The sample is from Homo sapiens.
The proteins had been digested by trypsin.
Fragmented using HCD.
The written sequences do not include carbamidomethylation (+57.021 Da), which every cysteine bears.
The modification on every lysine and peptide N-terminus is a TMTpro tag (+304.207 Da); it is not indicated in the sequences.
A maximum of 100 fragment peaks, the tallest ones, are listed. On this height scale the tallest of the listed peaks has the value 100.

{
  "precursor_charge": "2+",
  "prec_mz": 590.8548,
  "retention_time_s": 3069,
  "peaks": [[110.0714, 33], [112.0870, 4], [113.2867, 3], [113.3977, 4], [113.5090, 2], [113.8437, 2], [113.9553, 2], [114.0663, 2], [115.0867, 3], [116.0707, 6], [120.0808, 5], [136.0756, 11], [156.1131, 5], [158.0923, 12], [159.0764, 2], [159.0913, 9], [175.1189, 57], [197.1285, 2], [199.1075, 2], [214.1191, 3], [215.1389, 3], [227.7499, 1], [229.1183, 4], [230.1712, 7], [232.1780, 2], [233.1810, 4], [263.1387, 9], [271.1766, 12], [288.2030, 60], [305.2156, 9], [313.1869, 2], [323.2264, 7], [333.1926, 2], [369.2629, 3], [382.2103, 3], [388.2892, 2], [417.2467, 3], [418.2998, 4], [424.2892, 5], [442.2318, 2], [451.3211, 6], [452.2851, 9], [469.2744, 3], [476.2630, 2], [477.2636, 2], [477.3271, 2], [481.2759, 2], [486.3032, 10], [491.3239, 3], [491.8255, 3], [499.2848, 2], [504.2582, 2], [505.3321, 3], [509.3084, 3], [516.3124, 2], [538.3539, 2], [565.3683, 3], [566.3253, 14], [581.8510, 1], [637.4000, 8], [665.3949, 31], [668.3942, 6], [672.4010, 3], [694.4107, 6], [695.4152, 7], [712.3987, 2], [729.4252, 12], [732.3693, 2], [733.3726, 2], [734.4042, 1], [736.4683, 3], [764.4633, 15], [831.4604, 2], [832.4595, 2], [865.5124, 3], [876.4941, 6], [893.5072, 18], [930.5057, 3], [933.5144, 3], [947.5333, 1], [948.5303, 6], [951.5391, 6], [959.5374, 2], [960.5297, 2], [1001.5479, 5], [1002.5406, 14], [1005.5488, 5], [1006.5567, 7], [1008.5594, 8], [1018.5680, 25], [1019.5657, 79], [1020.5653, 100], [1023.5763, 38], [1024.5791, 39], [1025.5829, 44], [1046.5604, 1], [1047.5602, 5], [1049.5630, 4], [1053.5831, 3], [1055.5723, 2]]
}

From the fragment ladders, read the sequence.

Precursor (2+) at m/z 590.8548: neutral mass 1179.695 Da.

Here is the y series, read from the C-terminus and starting from water plus a proton (19.018):
y1 175.1189: +156.1011 = R
y2 288.2030: +113.0841 = L/I
y3 417.2467: +129.0437 = E
y4 516.3124: +99.0657 = V
y(n) 672.4010: +156.0886 = a gap that may be R, or G + V (this step gives no order)
y(n) 729.4252: +57.0242 = G
Last y -> MH+ (whole peptide): 451.28 = F with the terminal +304.21

Take a proton (1.007) as the start and read the b series from the N-terminus:
b1 452.2851: +451.2778 = F with the terminal +304.21
b2 509.3084: +57.0233 = G
b3 566.3253: +57.0169 = G
b4 665.3949: +99.0696 = V
b5 764.4633: +99.0684 = V
b6 893.5072: +129.0439 = E
Last b ion to MH+ minus water: 269.18 = a gap that may be L/I + R (this step gives no order)

The match is FGGVVELR (calculated mass 1179.694 Da). Caveat: nothing in these steps tells L from I.

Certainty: confident, 99%
Assigned peaks:
y2+ 288.20
y1+ 175.12
b4+ 665.39
b6+ 893.51
b5+ 764.46
b3+ 566.33
y1-NH3+ 158.09
y2-NH3+ 271.18
y7+ 729.43
b1+ 452.29
whole tag 305.22
a4+ 637.40
imm. F 120.08
a1+ 424.29
imm. R-NH3 112.09
y3+ 417.25
a5+ 736.47
a6+ 865.51
b2+ 509.31
y6+ 672.40
GGV internal 214.12
GGVV internal 313.19
y4+ 516.31
y4-NH3+ 499.28
y7-NH3+ 712.40
precursor-H2O++ 581.85